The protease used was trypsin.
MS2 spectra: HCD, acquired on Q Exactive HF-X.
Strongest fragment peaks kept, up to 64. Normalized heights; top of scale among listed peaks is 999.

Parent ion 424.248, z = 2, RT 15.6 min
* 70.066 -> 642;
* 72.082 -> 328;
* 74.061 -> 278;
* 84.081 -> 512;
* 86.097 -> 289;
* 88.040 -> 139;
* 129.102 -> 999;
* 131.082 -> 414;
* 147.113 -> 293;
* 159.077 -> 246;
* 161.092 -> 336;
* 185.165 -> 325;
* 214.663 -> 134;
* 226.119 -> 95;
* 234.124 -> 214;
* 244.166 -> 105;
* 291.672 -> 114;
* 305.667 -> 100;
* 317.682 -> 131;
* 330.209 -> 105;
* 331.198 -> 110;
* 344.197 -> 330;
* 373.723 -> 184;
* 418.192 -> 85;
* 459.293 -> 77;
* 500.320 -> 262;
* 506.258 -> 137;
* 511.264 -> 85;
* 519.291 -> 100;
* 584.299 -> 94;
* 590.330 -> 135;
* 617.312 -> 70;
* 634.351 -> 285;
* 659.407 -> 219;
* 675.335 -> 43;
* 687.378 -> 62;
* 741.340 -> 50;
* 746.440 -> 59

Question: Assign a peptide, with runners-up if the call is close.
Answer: TSSIKSPK, 0.99

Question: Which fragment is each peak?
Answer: y1 = 147.113; y2 = 244.166; y3 = 331.198; y4 = 459.293; y6 = 659.407; y6^2 = 330.209; y7 = 746.440; y7^2 = 373.723; y1-18 = 129.102; a1 = 74.061; a2 = 161.092; imm P = 70.066; imm K-17 = 84.081; imm L/I = 86.097

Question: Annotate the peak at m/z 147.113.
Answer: At m/z 147.113: y1, corresponding to the last residue (K), charge 1+.

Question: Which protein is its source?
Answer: LIM domain and actin-binding protein 1 (Lima1, Q9ERG0), residues 597 to 604.

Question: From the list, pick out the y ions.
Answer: y1, y2, y3, y4, y6 and y7.

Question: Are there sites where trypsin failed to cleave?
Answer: 1 missed, following K5.